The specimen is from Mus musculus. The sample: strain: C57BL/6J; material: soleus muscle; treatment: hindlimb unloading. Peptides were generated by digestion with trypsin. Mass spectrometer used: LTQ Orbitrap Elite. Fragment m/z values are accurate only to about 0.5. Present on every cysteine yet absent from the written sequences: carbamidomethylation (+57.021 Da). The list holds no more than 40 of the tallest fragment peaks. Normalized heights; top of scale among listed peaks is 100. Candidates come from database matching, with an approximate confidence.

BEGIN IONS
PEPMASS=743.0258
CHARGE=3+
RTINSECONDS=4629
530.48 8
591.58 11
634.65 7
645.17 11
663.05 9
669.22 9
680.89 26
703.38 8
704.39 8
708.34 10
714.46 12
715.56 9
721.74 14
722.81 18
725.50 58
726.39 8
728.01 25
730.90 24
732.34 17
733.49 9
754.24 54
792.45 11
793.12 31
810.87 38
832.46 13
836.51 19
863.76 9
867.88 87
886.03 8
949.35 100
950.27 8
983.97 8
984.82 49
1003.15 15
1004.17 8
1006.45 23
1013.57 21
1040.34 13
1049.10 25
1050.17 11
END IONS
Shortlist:
1) SNGAYNIFANDRESIEN(+0.98)LAK (0.15)
2) SNGAYN(+0.98)IFANDRESIENLAK (0.15)
3) SNGAYNIFAN(+0.98)DRESIENLAK (0.10)
Measured neutral mass: 2226.056 Da
Assigned peaks (first sequence):
645.17 y11++
680.89 y12++
703.38 b7-NH3
754.24 y13++
810.87 y14++
867.88 y15++
949.35 y16++ or b17++
984.82 y17++
1013.57 y18++